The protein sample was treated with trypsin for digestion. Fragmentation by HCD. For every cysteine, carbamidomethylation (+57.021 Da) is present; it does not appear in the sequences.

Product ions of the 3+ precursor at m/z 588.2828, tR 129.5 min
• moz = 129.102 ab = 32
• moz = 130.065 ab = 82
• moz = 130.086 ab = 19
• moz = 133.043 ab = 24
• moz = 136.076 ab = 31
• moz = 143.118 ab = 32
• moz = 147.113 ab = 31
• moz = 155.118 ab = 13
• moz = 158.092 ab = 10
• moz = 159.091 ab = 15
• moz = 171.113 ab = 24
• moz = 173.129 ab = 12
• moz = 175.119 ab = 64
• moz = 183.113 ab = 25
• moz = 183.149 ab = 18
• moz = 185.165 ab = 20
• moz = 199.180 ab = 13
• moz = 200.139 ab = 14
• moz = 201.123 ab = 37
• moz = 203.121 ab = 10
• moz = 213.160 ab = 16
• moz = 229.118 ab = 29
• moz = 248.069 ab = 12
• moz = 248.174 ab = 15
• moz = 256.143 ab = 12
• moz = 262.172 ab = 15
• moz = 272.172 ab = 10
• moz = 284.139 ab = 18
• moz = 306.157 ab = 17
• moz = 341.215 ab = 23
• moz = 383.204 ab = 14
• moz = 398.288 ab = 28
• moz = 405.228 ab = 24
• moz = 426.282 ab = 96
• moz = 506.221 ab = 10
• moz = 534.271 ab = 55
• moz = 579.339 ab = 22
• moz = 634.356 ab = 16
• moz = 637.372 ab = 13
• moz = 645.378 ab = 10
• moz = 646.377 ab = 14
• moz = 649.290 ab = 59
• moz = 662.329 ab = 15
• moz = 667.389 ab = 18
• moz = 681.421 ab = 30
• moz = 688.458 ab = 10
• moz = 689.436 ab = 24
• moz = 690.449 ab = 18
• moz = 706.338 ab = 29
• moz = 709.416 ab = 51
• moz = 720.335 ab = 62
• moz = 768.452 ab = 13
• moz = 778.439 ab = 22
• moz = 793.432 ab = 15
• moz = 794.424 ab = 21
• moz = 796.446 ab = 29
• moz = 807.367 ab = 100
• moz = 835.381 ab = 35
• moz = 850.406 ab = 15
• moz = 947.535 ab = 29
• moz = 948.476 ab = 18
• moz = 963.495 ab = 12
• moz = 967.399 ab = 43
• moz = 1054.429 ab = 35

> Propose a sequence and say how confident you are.
VRGLPWSCSADEVMR
Match confidence: 99%
Runners-up: none in contention

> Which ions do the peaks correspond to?
133.043 = imm. C(cam), 143.118 = internal GL-CO, 158.092 = y1-NH3, 159.091 = imm. W, 171.113 = internal GL, 175.119 = y1, 201.123 = internal EV-CO, 229.118 = internal EV, 248.069 = internal SC, 256.143 = internal PW-CO, 262.172 = b5++, 284.139 = internal PW, 306.157 = y2, 398.288 = a4, 405.228 = y3, 426.282 = b4, 534.271 = y4, 681.421 = a6, 709.416 = b6, 720.335 = y6, 768.452 = a7, 778.439 = b7-H2O, 796.446 = b7, 807.367 = y7, 967.399 = y8, 1054.429 = y9